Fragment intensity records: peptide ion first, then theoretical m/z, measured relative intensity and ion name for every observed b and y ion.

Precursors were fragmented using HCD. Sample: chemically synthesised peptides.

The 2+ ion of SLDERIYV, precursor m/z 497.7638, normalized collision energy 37
794.404 <100> (y6)
679.377 <49> (y5)
601.294 <32> (b5)
201.123 <14> (b2)
550.335 <12> (y4)
281.150 <9> (y2)
118.086 <9> (y1)
714.378 <7> (b6)
907.488 <4> (y7)
877.441 <4> (b7)
316.150 <2> (b3)

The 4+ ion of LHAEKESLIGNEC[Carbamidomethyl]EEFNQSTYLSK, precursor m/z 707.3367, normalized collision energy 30
698.372 <100> (y6)
870.399 <89> (b15^2+)
251.150 <77> (b2)
940.473 <70> (y8)
234.145 <65> (y2)
661.341 <62> (b12^2+)
805.878 <56> (b14^2+)
741.356 <42> (b13^2+)
826.430 <41> (y7)
1021.568 <40> (b9)
611.340 <38> (y5)
1087.542 <34> (y9)
147.113 <34> (y1)
908.484 <30> (b8)
511.287 <30> (b9^2+)
510.292 <29> (y4)
347.229 <17> (y3)
451.230 <10> (b4)
596.820 <10> (b11^2+)
322.187 <10> (b3)

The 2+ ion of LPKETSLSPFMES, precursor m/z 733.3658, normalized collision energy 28
856.477 <100> (b8)
1100.599 <86> (b10)
610.254 <75> (y5)
769.445 <46> (b7)
1231.639 <42> (b11)
366.133 <38> (y3)
235.092 <33> (y2)
550.803 <26> (b10^2+)
656.361 <22> (b6)
697.286 <22> (y6)
477.269 <20> (b9^2+)
680.844 <18> (b12^2+)
676.824 <17> (y12^2+)
616.323 <15> (b11^2+)
569.329 <13> (b5)
211.144 <8> (b2)
339.239 <7> (b3)
1255.588 <5> (y11)
953.530 <5> (b9)
1352.640 <5> (y12)
513.201 <4> (y4)
428.742 <2> (b8^2+)

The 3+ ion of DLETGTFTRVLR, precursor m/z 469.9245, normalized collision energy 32
590.328 <100> (y10^2+)
525.806 <72> (y9^2+)
475.283 <22> (y8^2+)
175.119 <18> (y1)
229.118 <12> (b2)
446.772 <8> (y7^2+)
288.203 <2> (y2)
396.248 <2> (y6^2+)
387.271 <2> (y3)
358.161 <2> (b3)
322.714 <1> (y5^2+)

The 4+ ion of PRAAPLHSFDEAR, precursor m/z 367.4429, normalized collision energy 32
246.156 <100> (y2)
254.161 <74> (b2)
606.372 <70> (b6)
175.119 <57> (y1)
375.199 <52> (y3)
724.326 <50> (y6)
396.235 <48> (b4)
490.226 <36> (y4)
325.198 <32> (b3)
431.196 <31> (y7^2+)
372.219 <25> (b7^2+)
415.735 <24> (b8^2+)
637.294 <23> (y5)
247.148 <23> (b5^2+)
163.103 <23> (b3^2+)
861.385 <14> (y7)
198.621 <13> (b4^2+)
546.783 <11> (b10^2+)
127.584 <9> (b2^2+)
248.482 <6> (b7^3+)
536.265 <6> (y9^2+)